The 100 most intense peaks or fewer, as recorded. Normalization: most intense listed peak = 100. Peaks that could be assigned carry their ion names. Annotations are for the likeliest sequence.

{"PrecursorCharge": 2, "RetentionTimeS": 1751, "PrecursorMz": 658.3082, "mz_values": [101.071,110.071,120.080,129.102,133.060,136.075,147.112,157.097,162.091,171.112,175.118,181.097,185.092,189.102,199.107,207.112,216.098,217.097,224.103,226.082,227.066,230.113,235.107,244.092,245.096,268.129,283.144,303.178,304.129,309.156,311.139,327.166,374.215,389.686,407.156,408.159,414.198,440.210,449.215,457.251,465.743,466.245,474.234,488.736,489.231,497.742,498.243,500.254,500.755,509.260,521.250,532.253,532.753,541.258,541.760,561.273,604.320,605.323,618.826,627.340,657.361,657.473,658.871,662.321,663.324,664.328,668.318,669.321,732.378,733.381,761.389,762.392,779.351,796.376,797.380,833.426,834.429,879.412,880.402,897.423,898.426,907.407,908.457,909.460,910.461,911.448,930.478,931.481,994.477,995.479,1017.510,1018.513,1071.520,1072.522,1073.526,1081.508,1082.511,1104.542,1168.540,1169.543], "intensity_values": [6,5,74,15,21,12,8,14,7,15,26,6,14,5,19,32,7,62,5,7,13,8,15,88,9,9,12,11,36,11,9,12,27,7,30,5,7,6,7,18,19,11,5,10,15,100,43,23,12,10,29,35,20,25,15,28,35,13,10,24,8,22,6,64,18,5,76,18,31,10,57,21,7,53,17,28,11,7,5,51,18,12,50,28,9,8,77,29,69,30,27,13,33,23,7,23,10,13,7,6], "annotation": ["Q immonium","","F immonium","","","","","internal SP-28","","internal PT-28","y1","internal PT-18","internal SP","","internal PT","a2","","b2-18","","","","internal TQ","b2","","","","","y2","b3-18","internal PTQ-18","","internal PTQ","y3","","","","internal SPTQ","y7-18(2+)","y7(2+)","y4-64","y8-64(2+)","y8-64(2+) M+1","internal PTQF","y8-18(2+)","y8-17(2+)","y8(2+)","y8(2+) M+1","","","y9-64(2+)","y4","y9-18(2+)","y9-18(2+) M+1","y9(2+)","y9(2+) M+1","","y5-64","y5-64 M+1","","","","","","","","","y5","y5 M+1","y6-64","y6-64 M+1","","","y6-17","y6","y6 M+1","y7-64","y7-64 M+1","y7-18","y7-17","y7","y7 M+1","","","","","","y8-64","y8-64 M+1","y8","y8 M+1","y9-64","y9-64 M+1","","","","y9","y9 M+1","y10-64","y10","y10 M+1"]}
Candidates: {"FSSPTQFM[Oxidation]AQR": "near certain, 99%"}
PTMs: oxidation on M8
Elemental formula: C57H86N16O18S
Calculated monoisotopic mass: 1314.6027 Da
Mass error: -0.6 ppm
Intensity explained: 66%
Bonds covered: 10 of 10
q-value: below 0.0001
Protein match: Peptide chain release factor 3 (prfC, A0A2M8TSS5)
Residues: 334-344
Species: Prevotella intermedia
Order not fixed by the main ion series: none
Another precursor seems to contribute: DQYFVTGNQSR (2+), giving b2 244.09, b3 407.16, y5 561.27, y6 662.32, y7 761.39, y8 908.46, y9 1071.52

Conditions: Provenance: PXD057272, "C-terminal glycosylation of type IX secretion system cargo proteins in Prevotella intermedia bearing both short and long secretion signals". organism=Prevotella intermedia ATCC 25611 = DSM 20706. Sample conditions: strain: ATCC 25611; medium: brain-heart infusion and tryptic soy broth with hemin, vitamin K and cysteine; time: 24 h growth. Peptides were produced with trypsin as the protease. MS instrument: Orbitrap Fusion Lumos.